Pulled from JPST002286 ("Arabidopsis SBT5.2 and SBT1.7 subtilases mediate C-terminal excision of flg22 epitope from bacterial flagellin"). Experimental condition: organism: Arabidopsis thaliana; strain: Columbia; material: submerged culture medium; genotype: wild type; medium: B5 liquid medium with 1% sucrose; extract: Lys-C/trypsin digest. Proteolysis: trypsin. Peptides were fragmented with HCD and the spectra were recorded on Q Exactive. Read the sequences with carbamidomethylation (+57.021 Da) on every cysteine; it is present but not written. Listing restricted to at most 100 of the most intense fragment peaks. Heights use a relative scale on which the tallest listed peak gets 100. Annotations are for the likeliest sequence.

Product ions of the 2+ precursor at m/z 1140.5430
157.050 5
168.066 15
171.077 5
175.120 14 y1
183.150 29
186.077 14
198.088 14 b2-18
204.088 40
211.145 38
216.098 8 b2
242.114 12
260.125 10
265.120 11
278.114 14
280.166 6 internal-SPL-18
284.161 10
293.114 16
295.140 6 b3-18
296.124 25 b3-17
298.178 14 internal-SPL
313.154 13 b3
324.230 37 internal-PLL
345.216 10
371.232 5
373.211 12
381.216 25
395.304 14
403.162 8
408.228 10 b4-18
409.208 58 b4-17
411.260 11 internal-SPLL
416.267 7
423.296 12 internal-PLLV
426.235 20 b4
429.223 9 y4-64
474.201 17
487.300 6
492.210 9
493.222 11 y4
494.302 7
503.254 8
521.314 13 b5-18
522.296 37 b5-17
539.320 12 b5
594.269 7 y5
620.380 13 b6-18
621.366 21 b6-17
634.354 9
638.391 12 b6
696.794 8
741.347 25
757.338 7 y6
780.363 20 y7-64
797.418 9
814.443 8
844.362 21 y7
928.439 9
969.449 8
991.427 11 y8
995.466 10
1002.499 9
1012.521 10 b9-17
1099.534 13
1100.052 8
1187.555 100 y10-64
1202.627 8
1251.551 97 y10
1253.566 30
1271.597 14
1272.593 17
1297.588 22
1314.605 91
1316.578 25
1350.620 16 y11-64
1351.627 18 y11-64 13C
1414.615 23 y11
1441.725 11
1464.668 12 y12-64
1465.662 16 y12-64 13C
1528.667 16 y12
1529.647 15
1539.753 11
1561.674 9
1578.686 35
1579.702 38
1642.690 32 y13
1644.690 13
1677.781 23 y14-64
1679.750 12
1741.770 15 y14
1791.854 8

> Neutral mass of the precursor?
Multiplying (m/z − 1.00728) by 2 gives a neutral mass of 2279.071 Da.

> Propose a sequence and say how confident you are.
QSPLLVNNYPYFSYTGNM(+15.99)R
Est. probability: 0.99

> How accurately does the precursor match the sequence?
The calculated value is m/z 1140.5413, and the resulting error is +1.5 ppm.

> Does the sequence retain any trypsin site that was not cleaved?
No.